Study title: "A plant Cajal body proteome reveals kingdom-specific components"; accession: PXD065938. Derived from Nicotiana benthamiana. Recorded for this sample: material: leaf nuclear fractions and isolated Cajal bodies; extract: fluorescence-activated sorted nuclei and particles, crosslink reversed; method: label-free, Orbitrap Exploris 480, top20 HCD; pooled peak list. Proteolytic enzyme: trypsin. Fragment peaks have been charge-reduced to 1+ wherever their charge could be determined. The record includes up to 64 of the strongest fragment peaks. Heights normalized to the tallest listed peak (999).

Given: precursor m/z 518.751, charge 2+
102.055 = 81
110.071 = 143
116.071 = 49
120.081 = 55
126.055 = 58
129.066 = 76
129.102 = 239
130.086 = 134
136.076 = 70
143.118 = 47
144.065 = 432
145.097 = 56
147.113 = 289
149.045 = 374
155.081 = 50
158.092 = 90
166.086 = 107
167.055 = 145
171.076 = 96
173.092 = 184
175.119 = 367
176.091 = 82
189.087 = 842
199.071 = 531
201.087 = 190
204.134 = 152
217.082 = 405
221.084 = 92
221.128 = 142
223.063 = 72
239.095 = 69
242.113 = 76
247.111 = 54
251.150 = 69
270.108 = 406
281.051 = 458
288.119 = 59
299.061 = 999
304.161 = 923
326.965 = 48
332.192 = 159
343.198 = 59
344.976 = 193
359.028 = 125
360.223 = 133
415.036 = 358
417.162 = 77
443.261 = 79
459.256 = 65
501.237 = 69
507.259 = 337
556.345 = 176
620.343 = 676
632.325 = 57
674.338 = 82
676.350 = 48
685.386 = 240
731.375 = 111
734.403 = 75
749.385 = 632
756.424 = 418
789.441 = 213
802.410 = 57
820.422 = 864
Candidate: DTAEIM[+15.9949]NVK, confident, 99%
PTMs: oxidation on M6; Formula: C42H73N11O17S; Monoisotopic mass: 1035.4907 Da; Explained intensity: 49%; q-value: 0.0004; Measured neutral mass: 1035.487 Da; Order not fixed by the main ion series: D1-T2, N7-V8
Fragment ions: 820.422 y7, 189.087 a2, 620.343 y5, 749.385 y6, 199.071 b2-H2O, 756.424 y7-CH4SO, 270.108 b3-H2O, 217.082 b2, 507.259 y4, 147.113 y1, 685.386 y6-CH4SO, 129.102 y1-H2O, 556.345 y5-CH4SO, 130.086 y1-NH3, 360.223 y3, 731.375 y6-H2O, 102.055 immonium E, 443.261 y4-CH4SO, 417.162 b4, 288.119 b3, 343.198 y3-NH3, 802.410 y7-H2O